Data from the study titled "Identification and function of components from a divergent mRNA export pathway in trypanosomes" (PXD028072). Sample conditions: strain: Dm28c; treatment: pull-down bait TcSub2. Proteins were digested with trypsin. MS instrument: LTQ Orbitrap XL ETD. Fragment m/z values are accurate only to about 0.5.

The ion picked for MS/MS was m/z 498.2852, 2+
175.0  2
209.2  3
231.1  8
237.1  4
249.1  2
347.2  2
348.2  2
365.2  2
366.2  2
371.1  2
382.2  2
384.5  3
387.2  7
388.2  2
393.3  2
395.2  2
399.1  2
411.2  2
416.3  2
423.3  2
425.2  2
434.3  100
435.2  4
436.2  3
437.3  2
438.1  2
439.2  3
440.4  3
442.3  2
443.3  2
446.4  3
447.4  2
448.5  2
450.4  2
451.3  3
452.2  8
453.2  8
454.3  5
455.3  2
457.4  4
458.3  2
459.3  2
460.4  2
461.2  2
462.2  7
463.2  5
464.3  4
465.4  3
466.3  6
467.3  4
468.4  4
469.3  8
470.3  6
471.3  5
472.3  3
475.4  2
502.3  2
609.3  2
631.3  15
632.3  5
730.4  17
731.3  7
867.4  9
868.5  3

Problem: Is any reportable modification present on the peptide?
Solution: No, there is none to report.

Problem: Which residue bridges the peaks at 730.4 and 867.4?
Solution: Spacing 137.0 -> histidine (H), residue mass 137.1.

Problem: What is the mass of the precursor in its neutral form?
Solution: The calculation (m/z − 1.00728) × 2 returns 994.556 Da.

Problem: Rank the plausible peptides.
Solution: KHVEDIVR
Confidence: firm
Competing matches: none

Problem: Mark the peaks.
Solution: 249.1 b2-NH3 | 347.2 b3-H2O | 387.2 y3 | 388.2 y3 isotope | 434.3 y7++ | 609.3 b5 | 631.3 y5 | 632.3 y5 isotope | 730.4 y6 | 731.3 y6 isotope | 867.4 y7 | 868.5 y7 isotope

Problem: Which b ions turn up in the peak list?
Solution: b5.

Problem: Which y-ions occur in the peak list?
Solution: y3, y5, y6 and y7.

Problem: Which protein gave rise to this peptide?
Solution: Tyrosine aminotransferase (P33447), residues 197 to 204 (other genes whose proteins hold it: 26).